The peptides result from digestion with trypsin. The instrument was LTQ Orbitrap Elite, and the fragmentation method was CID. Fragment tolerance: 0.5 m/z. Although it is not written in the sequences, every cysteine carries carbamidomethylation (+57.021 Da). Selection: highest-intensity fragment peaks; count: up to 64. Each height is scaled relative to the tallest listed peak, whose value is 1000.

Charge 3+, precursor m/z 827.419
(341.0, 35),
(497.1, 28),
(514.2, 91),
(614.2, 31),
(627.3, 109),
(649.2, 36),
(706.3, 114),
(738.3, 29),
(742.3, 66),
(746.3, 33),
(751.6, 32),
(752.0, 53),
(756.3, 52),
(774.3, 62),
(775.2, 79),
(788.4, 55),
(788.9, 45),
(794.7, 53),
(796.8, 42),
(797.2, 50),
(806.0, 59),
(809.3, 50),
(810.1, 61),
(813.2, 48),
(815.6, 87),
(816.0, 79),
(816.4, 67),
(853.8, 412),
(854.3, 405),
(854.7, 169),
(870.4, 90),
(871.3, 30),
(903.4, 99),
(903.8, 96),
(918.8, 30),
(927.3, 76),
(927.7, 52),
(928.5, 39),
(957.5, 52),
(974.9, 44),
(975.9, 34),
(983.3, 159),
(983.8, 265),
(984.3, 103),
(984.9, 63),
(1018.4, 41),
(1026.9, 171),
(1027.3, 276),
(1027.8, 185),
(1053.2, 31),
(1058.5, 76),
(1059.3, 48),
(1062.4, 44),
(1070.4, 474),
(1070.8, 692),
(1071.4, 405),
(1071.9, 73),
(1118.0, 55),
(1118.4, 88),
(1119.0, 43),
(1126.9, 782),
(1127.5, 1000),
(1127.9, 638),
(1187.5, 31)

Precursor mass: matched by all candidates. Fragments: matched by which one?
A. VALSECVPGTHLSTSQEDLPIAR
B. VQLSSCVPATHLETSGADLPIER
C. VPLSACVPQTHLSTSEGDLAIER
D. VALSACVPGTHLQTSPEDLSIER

Answer: B
Matched ions (b and y): 2 for A, 19 for B, 4 for C and 2 for D.

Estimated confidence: firm
Peak labels: 341.0 = b3, 514.2 = y4, 627.3 = y5, 742.3 = y6, 756.3 = b7-H2O, 774.3 = b7, 813.2 = y7, 853.8 = y16++, 870.4 = y8, 903.4 = y17++, 927.3 = b18++, 957.5 = y9, 983.3 = y18++, 1027.3 = y19++, 1058.5 = y10, 1059.3 = y10 isotope, 1070.8 = y20++, 1118.4 = y21-NH3++ or y21-H2O++, 1127.5 = y21++, 1187.5 = y11